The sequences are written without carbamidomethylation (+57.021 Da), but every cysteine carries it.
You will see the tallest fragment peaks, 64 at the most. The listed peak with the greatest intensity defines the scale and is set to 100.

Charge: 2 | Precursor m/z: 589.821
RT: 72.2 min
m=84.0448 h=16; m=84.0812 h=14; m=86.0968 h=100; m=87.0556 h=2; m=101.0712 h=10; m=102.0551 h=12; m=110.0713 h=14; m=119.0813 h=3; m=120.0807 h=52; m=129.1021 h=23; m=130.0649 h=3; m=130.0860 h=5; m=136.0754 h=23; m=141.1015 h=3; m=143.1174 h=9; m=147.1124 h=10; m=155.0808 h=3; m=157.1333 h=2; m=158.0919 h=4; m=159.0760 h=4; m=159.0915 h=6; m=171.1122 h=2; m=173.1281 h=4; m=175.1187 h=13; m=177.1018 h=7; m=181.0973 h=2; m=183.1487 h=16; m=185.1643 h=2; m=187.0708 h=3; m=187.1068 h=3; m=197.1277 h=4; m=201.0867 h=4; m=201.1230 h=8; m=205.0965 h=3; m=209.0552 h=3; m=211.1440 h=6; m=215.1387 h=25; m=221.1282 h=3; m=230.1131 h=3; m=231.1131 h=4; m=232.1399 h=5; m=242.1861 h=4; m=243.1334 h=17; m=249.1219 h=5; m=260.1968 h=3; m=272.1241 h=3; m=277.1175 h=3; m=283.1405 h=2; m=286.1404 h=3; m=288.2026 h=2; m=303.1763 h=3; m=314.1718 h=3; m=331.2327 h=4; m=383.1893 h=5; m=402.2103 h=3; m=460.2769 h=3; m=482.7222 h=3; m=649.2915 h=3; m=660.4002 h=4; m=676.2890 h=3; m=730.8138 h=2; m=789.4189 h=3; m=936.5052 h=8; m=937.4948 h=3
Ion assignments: y1 at 147.11 | y2 at 260.20 | y3 at 331.23 | y4 at 460.28 | y6 at 660.40 | y8 at 936.51 | b2 at 243.13 | y1-18 at 129.10 | y1-17 at 130.09 | y2-18 at 242.19 | a2 at 215.14 | int. SL-28 at 173.13 | int. EA at 201.09 | int. SL at 201.12 | int. EF-28 at 249.12 | int. EF at 277.12 | int. LEA at 314.17 | imm. E-18 at 84.04 | imm. K-17 at 84.08 | imm. L/I at 86.10 | imm. E at 102.06 | imm. F at 120.08
Sequence: LEFESLEALK
Match confidence: 99%
Next best: -
Mods: none
Elemental formula: C54H87N11O18
Calculated monoisotopic mass: 1177.6231 Da
Protein match: Anoctamin-10 (ANO10, Q9NW15)
Order not shown by the fragments: L1-E2, F3-E4, S5-L6

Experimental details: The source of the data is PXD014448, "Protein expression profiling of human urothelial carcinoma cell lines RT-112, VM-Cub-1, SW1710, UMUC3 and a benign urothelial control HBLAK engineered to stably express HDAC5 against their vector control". organism=Homo sapiens. Experimental condition: strain: HBLAK; material: cultured cells; genotype: empty vector control; health: benign urothelial; medium: CnT-Prime epithelial culture medium. Protease: trypsin. These are HCD spectra acquired on Q Exactive.